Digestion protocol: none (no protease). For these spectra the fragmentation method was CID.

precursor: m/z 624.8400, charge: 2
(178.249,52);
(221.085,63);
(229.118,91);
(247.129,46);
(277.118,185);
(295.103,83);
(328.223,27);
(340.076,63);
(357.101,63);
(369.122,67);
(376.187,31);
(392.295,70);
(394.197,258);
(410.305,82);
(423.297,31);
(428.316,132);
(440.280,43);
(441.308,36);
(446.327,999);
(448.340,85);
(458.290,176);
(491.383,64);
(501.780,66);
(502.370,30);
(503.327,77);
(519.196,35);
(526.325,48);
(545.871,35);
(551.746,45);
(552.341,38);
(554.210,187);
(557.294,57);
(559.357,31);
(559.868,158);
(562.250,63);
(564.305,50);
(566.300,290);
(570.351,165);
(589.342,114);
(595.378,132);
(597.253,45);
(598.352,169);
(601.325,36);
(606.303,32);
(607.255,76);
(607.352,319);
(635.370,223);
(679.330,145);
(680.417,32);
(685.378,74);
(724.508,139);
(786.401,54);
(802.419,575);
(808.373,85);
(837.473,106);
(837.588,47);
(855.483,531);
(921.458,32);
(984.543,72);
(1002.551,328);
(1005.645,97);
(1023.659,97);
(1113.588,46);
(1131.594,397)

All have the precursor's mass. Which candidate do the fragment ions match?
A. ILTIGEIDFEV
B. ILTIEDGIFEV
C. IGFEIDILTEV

Answer B: ILTIEDGIFEV.

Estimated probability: 99%
Ions assigned: 855.48 = b8 | 1131.59 = b10 | 1002.55 = b9 | 394.20 = y3 | 570.35 = b5 | 679.33 = y6 | 837.47 = b8-H2O | 229.12 = y2-H2O | 808.37 = y7 | 685.38 = b6 | 984.54 = b9-H2O | 564.31 = y5 | 1113.59 = b10-H2O | 247.13 = y2 | 552.34 = b5-H2O | 441.31 = b4 | 921.46 = y8 | 376.19 = y3-H2O | 423.30 = b4-H2O | 328.22 = b3